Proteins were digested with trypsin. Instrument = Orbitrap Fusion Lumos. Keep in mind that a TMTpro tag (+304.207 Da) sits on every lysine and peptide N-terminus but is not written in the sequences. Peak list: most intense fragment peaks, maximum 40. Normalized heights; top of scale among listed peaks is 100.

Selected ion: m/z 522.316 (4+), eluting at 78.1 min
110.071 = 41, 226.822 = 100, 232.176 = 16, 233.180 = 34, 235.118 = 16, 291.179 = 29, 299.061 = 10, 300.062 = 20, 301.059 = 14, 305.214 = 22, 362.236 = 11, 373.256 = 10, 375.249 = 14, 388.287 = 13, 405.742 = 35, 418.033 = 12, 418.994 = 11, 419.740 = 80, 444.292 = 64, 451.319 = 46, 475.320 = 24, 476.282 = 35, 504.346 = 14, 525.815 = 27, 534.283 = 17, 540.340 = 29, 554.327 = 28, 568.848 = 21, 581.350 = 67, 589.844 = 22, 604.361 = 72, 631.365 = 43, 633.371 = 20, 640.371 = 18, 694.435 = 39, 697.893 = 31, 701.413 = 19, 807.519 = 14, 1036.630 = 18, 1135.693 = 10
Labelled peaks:
y3 373.256
y4 444.292
y5 581.350
y5++ 291.179
y6 694.435
y7 807.519
y10 1036.630
y11 1135.693
b1 362.236
b2 475.320
b3 604.361
b4 701.413
b5++ 419.740
b6++ 476.282
b7++ 525.815
b8++ 554.327
b9++ 589.844
b10++ 640.371
b10-H2O++ 631.365
internal PH 235.118
imm(H) 110.071
cleaved tag 305.214
Interpretation: GIEPHLVGATILHAVVR (prob. 99%)
Modifications: only the fixed ones
Explained intensity: 61%
Bond coverage: 14 of 16
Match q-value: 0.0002
Residues whose order the peaks leave open: V15-R17